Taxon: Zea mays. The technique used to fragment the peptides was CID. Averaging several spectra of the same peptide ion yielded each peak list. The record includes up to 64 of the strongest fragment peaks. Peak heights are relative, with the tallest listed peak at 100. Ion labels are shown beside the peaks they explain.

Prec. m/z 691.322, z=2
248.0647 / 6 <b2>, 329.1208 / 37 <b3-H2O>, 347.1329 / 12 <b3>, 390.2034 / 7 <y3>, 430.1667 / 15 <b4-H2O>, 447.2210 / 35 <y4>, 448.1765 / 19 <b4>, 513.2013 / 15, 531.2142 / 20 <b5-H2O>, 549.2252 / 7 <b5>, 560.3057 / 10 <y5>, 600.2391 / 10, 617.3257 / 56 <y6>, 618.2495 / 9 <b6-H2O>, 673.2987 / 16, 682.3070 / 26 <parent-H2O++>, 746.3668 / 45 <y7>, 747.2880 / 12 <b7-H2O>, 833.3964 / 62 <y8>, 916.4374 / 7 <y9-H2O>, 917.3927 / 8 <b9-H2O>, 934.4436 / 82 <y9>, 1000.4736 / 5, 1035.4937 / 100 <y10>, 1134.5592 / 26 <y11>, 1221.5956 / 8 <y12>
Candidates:
- C(cam)SVTTSEGIGNTR | 99%
Monoisotopic mass: 1380.6303 Da
Explained intensity: 93%
Backbone bonds with an ion: 10 of 12
Species: Zea mays